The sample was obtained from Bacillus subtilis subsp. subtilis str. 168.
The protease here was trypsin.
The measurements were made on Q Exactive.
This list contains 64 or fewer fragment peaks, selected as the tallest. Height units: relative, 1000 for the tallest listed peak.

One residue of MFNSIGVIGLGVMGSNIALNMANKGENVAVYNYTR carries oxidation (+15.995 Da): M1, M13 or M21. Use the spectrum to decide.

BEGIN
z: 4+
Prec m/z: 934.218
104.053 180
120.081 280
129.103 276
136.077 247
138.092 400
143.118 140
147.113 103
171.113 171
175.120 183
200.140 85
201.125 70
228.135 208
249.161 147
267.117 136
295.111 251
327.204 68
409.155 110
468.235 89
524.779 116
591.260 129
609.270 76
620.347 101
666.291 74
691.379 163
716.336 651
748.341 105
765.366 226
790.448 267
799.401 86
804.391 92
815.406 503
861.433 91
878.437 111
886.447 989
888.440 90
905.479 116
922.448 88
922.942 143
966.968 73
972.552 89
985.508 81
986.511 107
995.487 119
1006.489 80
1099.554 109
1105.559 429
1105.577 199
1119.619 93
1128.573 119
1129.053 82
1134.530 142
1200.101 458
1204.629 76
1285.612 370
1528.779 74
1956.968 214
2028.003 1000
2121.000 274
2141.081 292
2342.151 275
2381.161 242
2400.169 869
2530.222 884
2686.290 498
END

A modification at M1 accounts for b2 at 295.111, y23 at 2530.222 and y25 at 2686.290, whereas one at M13 does not. y18 at 2028.003, y23 at 2530.222 and y25 at 2686.290 can be explained by M1 but not by M21. Result: site M1, M(+15.99)FNSIGVIGLGVMGSNIALNMANKGENVAVYNYTR.

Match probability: 0.99
Explained peaks: y1 +R (175.12); y5 (716.34); y6 +V (815.41); y7 +A (886.45); y8 +V (985.51); y9 +N (1099.55); y11 +GE (1285.61); y16^2+ (922.45); y17 +L (1956.97); y18 +A (2028.00); y19 +I (2141.08); y21 +SN (2342.15); y22^2+ +G (1200.10); y23 +M (2530.22); y25 +GV (2686.29); b2 +M(+15.99)F (295.11); b3 +N (409.16); b5 +SI (609.27); b6 +G (666.29); b7 +V (765.37); b8 +I (878.44); b11 +GLG (1105.58); b12 +V (1204.63); y22-H2O (2381.16); b5-H2O (591.26); b7-NH3 (748.34); b8-NH3 (861.43); a2 (267.12); int. IG-CO (143.12); int. IG (171.11); int. NI-CO (200.14); int. SI (201.13); int. NI (228.14); int. GVIG (327.20); immonium M (104.05); immonium F (120.08); immonium Y (136.08); y16^2+ isotope (922.94)